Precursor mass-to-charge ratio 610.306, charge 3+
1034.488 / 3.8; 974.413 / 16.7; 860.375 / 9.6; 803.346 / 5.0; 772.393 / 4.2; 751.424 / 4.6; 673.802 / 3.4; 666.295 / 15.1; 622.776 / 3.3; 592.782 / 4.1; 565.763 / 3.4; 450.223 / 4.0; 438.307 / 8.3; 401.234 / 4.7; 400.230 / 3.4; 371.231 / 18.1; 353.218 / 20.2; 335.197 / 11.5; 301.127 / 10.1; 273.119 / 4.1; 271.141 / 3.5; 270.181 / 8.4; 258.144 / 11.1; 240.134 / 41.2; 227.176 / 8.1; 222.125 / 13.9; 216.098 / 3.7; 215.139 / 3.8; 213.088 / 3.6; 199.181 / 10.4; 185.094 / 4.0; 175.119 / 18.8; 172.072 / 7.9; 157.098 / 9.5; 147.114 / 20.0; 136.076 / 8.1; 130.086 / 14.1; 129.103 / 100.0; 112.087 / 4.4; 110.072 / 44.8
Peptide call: EKLLTNGVNGHSEDSTK
Conf.: 99%
Lower-ranked matches: none
Mods: none | Formula: C75H125N23O30 | Matched intensity: 78% | Bonds covered: 11 of 16 | Order not fixed by the main ion series: E1-K2, L4-T5, G7-V8, S12-E13, S15-T16
Interpreted peaks:
- 110.072: H immonium
- 129.103: y1-H2O
- 130.086: y1-NH3
- 147.114: y1
- 157.098: GV internal
- 172.072: NG internal
- 199.181: LL-CO internal
- 215.139: LT internal
- 216.098: TN internal
- 227.176: LL internal
- 240.134: b2-H2O
- 258.144: b2
- 271.141: NGV internal
- 273.119: TNG internal
- 335.197: y3
- 353.218: b3-H2O
- 371.231: b3
- 450.223: y4
- 565.763: y11++
- 622.776: y12++
- 666.295: y6
- 803.346: y7
- 860.375: y8
- 974.413: y9

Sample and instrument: In terms of species, the sample is from Neurospora crassa. Sample conditions: strain: FGSC 2489; genotype: wild type; medium: Vogel's salts, pre-grown on 2% sucrose; treatment: D-xylose; dose: 2 mM; time: 2 minute. The peptides come from proteins digested with trypsin. The data come from Q Exactive.